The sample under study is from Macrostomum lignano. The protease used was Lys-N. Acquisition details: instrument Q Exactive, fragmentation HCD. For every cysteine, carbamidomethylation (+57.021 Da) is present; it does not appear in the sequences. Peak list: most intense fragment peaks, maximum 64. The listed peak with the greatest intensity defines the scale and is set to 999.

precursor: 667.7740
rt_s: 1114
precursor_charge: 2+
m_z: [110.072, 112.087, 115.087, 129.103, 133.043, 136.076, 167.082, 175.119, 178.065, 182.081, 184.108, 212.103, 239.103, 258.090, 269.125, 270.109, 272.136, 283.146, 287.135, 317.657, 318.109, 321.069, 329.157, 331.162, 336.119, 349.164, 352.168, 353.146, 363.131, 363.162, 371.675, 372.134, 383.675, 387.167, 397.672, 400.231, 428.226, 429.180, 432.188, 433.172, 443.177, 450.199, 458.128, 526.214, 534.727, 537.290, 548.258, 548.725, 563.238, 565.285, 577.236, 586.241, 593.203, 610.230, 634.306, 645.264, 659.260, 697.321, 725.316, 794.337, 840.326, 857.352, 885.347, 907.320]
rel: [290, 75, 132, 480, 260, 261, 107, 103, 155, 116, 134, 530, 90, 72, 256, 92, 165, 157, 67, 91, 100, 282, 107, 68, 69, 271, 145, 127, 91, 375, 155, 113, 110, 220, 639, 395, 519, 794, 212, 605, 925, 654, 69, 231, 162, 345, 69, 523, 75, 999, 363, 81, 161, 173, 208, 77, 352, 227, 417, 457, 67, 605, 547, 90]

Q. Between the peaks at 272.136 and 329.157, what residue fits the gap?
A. Gap: 57.021 | Match: glycine (G) | Residue mass: 57.021

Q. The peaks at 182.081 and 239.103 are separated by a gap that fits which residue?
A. Subtraction gives 57.022, which matches the residue mass of glycine (G) (57.021).

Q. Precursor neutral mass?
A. 1333.533 Da, the result of (m/z minus 1.00728) times 2.

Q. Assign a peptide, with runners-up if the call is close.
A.
#1 RDGVHCCPNGY, 0.99

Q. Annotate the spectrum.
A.
| m/z | ion |
|---|---|
| 110.072 | imm. H |
| 112.087 | imm. R-NH3 |
| 133.043 | imm. C(cam) |
| 136.076 | imm. Y |
| 182.081 | y(1) |
| 184.108 | PN-CO internal |
| 212.103 | PN internal |
| 239.103 | y(2) |
| 258.090 | CP internal |
| 269.125 | PNG internal |
| 272.136 | b(2) |
| 283.146 | b(5)++ |
| 321.069 | CC internal |
| 329.157 | b(3) |
| 336.119 | y(3)-NH3 |
| 353.146 | y(3) |
| 363.162 | b(6)++ |
| 372.134 | CPN internal |
| 400.231 | a(4) |
| 428.226 | b(4) |
| 432.188 | y(4)-H2O |
| 433.172 | y(4)-NH3 |
| 443.177 | b(7)++ |
| 450.199 | y(4) |
| 458.128 | HCC internal |
| 537.290 | a(5) |
| 548.258 | b(5)-NH3 |
| 548.725 | b(9)++ |
| 565.285 | b(5) |
| 577.236 | b(10)++ |
| 593.203 | y(5)-NH3 |
| 610.230 | y(5) |
| 659.260 | parent-NH3++ |
| 697.321 | a(6) |
| 725.316 | b(6) |
| 857.352 | a(7) |
| 885.347 | b(7) |
| 907.320 | y(7) |

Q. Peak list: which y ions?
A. y1, y2, y3, y4, y5 and y7.